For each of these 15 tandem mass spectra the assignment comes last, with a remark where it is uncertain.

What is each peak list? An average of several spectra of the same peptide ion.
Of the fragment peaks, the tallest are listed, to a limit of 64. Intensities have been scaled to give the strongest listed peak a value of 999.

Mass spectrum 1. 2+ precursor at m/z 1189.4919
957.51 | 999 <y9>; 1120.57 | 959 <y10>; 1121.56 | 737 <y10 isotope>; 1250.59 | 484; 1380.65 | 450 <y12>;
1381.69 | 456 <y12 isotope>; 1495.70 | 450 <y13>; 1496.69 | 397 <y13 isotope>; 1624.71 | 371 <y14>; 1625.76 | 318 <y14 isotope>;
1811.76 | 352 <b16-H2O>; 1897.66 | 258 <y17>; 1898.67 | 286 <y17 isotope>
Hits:
  LGFYSGEEDMEYSSFSSGTER (90%)
Calculated mass: 2376.9692 Da
Explained intensity: 93%

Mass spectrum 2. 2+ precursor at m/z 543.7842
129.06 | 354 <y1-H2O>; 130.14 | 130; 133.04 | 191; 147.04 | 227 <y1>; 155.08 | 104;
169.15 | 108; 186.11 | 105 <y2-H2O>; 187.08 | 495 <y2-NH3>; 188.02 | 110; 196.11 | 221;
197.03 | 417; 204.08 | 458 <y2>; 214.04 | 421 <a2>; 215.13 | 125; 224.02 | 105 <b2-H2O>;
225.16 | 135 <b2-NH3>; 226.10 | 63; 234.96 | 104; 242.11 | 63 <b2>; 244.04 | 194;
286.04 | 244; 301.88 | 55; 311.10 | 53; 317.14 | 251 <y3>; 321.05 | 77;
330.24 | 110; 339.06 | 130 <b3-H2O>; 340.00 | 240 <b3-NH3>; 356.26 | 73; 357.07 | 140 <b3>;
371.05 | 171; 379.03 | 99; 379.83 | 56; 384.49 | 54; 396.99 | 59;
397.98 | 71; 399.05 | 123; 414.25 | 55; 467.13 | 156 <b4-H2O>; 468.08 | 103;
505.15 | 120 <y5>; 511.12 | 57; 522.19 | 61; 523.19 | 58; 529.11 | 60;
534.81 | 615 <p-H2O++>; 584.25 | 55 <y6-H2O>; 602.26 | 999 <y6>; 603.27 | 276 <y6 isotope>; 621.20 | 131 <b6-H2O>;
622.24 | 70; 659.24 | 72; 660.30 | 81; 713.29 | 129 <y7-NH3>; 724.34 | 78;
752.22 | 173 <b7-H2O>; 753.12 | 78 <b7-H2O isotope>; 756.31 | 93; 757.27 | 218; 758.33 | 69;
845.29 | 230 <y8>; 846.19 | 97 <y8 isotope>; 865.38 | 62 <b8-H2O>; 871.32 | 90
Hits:
  QIDQPGMIGK (99%)
Calculated mass: 1085.5539 Da
Explained intensity: 60%

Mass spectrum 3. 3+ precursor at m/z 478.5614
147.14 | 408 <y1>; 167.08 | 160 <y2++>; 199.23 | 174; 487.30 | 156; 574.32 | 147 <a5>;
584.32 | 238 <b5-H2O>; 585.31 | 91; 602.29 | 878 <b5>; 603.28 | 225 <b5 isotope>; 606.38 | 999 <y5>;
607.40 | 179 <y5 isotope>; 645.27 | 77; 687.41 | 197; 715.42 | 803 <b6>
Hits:
  N[Deamidated]EGHYIIASDWK (90%)
Calculated mass: 1432.6623 Da
Explained intensity: 85%

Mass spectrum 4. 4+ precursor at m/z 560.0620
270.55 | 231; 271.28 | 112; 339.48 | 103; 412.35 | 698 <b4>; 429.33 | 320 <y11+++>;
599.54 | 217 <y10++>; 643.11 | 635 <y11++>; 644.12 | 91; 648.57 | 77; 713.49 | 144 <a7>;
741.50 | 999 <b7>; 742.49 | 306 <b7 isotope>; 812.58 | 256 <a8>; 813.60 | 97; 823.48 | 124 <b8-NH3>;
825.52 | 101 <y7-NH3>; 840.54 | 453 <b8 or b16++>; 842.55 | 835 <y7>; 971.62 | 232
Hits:
  RAALQSNVLSNLQNGLFHVR (90%)
Calculated mass: 2236.2189 Da
Explained intensity: 84%

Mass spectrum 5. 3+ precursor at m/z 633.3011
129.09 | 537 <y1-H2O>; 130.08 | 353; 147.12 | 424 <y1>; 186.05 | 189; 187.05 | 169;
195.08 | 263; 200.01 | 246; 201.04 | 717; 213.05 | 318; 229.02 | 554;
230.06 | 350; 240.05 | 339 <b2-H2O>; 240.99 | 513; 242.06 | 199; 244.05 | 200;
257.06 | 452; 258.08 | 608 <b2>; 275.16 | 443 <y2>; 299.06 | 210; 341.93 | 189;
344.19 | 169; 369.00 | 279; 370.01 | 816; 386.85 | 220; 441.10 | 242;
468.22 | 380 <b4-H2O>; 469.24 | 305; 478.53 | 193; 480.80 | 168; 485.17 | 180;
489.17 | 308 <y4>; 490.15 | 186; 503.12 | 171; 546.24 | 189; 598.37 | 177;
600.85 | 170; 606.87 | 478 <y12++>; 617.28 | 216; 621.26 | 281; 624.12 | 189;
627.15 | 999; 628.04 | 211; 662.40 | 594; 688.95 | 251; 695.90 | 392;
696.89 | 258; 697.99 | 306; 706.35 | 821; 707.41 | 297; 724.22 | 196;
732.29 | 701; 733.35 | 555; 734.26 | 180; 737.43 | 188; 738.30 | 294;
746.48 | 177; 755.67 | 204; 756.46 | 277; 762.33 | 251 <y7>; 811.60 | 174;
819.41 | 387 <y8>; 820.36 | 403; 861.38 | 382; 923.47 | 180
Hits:
  QEEVAQ[Deamidated]AANHGTGDTIQK (50%)
  QEEVAQAAN[Deamidated]HGTGDTIQK (20%)
  Q[Deamidated]EEVAQAANHGTGDTIQK (15%)
  QEEVAQAANHGTGDTIQ[Deamidated]K (5%)
These differ only in where the modification sits.

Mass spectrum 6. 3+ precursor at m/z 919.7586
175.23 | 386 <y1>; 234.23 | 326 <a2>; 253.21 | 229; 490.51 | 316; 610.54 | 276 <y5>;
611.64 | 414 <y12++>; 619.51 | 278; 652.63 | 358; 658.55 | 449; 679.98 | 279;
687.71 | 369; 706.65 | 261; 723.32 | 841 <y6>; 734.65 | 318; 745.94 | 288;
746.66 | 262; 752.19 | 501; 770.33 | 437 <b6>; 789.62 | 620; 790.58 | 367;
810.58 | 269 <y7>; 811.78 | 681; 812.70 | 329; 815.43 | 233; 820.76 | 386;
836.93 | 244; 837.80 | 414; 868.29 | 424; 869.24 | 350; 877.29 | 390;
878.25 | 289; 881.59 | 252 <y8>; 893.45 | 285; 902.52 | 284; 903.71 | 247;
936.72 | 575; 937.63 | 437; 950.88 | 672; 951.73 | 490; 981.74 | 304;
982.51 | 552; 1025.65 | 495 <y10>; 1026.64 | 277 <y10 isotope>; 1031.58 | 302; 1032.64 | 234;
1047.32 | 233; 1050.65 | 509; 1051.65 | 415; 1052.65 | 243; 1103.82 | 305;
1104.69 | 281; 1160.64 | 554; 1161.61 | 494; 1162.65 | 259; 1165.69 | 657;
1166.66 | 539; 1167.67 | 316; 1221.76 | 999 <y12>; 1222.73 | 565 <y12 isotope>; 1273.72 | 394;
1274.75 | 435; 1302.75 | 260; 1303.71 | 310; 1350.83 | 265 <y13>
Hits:
  NFDDMFEFFDVEPVGSASIAQVHR (90%)
Calculated mass: 2756.2541 Da
Explained intensity: 23%

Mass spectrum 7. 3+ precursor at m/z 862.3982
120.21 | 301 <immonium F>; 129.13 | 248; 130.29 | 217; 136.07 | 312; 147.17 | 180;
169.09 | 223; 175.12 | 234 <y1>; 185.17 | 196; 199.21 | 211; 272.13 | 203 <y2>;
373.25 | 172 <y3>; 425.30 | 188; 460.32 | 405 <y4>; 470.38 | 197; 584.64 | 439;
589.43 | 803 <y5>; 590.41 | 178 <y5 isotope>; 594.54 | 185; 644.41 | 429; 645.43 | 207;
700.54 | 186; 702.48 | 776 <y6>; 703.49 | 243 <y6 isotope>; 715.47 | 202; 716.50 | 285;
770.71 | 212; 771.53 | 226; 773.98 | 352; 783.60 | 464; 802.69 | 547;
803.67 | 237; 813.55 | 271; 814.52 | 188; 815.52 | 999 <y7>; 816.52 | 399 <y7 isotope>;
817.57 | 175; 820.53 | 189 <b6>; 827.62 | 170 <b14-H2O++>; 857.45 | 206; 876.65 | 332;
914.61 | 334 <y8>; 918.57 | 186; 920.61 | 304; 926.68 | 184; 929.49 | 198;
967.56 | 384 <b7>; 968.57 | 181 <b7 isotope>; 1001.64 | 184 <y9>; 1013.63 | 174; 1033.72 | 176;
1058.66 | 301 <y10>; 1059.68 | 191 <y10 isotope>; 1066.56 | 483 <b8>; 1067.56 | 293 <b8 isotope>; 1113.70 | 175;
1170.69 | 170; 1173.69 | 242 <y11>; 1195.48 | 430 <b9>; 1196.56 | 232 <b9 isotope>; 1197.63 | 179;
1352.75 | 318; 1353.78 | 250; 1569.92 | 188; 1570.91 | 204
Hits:
  LFFHDC[Carbamidomethyl]FVEGC[Carbamidomethyl]DGSVLIESTPR (99%)
Calculated mass: 2584.1726 Da
Explained intensity: 46%

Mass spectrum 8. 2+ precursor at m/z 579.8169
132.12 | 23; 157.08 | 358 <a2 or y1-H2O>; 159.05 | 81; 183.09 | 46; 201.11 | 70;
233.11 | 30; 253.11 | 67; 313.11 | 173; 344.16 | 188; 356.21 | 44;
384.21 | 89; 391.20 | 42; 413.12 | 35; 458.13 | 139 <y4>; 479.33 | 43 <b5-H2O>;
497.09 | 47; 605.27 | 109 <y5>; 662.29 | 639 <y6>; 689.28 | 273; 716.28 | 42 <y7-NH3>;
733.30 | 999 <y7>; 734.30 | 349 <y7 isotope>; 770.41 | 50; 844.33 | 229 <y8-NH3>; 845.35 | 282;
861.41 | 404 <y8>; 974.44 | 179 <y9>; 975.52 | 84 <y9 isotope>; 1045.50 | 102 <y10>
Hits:
  LALQAGFDPAR (99%)
Calculated mass: 1157.6193 Da
Explained intensity: 70%

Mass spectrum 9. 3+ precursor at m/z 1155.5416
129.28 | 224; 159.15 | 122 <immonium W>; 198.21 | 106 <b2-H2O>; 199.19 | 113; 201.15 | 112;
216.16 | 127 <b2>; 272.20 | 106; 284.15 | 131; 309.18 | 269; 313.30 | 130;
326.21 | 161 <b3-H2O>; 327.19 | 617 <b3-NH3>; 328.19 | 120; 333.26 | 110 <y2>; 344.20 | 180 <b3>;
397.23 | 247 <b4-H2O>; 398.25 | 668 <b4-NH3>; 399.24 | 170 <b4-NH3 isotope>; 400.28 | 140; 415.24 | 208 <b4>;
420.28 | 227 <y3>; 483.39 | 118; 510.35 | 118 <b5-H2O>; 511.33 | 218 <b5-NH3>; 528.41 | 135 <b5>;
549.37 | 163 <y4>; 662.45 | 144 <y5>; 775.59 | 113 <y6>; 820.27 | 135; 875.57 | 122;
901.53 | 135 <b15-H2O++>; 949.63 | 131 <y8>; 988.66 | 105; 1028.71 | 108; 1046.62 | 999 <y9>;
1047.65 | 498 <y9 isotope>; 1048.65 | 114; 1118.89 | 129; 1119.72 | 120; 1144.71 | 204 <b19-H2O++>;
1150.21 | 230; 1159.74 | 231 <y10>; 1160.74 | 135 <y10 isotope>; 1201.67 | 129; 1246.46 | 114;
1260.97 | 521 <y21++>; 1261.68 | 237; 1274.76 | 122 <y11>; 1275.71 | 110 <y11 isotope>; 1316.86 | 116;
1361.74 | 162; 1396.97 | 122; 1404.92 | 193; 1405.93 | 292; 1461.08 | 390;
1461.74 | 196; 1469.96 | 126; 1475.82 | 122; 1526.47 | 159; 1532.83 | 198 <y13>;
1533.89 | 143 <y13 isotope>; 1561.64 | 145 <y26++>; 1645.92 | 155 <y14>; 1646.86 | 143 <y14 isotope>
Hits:
  QSQAIQC[Carbamidomethyl]EPWFGSHYIEEDIPSSLIESWK (99%)
Calculated mass: 3463.6031 Da
Explained intensity: 61%

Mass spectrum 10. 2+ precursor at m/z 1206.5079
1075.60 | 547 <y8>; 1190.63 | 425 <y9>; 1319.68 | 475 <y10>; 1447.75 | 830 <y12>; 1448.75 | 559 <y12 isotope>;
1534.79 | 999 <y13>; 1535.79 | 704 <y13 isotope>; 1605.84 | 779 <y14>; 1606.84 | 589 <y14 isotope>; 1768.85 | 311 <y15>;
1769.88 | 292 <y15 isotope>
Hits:
  MAYDYYASGAEDEWTLQENR (90%)
Calculated mass: 2411.0012 Da
Explained intensity: 100%
Source protein: Glycolate oxidase 1 (GO1, A0A3L6E0R4)

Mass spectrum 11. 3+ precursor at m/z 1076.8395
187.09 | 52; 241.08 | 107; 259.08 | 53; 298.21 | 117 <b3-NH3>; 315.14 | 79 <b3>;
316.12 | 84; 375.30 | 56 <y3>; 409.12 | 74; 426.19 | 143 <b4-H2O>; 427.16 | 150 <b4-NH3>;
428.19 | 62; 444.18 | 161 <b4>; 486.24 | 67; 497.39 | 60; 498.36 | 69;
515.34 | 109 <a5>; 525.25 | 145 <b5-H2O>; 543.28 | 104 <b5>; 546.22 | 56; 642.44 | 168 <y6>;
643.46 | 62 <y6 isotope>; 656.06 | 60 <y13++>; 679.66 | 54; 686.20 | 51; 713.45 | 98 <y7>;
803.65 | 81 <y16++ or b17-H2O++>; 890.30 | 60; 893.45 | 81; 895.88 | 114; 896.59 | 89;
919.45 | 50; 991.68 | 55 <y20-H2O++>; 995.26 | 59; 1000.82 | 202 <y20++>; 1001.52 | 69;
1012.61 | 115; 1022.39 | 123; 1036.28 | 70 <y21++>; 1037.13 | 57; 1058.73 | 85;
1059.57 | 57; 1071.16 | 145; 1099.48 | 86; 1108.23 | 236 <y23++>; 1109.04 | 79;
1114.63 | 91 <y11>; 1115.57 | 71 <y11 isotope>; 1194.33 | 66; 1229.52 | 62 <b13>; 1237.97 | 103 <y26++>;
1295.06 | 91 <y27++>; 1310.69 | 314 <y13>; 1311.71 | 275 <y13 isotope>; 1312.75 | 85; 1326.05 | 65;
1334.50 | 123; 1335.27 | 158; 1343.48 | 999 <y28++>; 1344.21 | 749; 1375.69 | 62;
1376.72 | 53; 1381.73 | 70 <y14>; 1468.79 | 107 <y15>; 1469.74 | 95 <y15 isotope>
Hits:
  QGEEVPN[Deamidated]SGDGSAPSPLHSAPVGTNEAPAVEAR (70%)
  QGEEVPNSGDGSAPSPLHSAPVGTN[Deamidated]EAPAVEAR (30%)
These differ only in where the modification sits.

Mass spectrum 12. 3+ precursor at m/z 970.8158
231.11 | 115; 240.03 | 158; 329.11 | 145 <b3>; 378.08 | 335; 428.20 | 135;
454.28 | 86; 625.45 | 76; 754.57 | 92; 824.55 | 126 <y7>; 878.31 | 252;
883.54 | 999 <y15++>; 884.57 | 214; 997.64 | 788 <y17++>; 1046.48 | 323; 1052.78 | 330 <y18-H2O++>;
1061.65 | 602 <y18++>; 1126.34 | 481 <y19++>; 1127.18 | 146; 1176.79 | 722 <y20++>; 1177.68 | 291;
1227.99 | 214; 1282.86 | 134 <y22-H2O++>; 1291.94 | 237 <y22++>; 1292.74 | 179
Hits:
  LSQETTEQDIDPTNTEQRPLELQPK (90%)
Calculated mass: 2909.4254 Da
Explained intensity: 64%

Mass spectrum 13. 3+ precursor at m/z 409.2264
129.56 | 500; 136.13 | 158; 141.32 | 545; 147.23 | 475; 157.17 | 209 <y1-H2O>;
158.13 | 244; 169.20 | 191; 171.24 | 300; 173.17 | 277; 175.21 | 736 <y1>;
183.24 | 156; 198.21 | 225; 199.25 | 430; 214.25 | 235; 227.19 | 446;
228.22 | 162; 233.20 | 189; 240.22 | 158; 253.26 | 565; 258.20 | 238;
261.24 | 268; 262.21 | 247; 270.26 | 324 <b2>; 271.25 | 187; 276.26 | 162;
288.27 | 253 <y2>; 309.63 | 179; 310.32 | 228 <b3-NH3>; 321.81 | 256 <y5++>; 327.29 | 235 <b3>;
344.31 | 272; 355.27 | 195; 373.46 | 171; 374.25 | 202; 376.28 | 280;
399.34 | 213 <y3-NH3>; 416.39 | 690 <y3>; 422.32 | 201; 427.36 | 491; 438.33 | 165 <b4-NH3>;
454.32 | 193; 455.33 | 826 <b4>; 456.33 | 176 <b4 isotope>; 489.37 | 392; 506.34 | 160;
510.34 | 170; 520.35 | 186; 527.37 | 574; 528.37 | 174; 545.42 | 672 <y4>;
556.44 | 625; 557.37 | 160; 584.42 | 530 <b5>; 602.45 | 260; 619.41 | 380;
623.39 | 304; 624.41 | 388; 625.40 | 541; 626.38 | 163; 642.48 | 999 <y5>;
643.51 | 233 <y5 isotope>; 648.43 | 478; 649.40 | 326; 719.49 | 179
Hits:
  LRGQEPEQLR (99%)
Calculated mass: 1224.6575 Da
Explained intensity: 33%

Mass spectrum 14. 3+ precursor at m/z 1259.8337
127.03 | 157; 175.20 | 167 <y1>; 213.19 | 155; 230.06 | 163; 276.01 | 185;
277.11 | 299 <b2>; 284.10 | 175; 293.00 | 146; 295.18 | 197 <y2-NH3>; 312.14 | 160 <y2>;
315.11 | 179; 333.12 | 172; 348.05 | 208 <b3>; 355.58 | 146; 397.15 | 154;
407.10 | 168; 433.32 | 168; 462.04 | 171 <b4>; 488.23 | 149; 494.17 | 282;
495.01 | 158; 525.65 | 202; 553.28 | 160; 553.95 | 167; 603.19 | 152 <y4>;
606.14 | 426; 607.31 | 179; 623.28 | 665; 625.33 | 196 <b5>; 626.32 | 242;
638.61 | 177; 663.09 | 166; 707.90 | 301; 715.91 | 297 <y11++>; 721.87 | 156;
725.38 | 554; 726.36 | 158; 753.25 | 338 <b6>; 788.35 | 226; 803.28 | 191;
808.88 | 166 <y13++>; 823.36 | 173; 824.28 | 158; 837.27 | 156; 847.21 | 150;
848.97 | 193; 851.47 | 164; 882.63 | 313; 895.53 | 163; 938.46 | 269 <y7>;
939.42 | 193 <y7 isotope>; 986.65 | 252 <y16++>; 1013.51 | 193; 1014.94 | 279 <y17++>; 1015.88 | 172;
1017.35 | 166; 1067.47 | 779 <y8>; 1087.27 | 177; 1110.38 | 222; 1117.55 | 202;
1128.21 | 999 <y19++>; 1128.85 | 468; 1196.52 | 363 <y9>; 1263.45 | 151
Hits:
  M[Oxidation]EANYQM[Oxidation]PPNN[Deamidated]AEPEGPEEGEAYEEGDYQYHR (50%)
  M[Oxidation]EANYQM[Oxidation]PPN[Deamidated]NAEPEGPEEGEAYEEGDYQYHR (45%)
These differ only in where the modification sits.

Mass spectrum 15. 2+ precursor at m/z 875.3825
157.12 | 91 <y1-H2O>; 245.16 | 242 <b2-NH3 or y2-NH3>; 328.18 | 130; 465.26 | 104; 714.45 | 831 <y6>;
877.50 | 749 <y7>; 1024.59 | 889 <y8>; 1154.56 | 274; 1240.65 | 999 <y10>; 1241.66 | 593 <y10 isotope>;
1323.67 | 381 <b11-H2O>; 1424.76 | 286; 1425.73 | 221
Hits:
  NFTM[Oxidation]SEFYGTFFSR (90%)
Calculated mass: 1748.7505 Da
Explained intensity: 82%

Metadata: The specimen is from Zea mays. Fragmentation by HCD. MS2 resolution: low (0.5 m/z tolerance).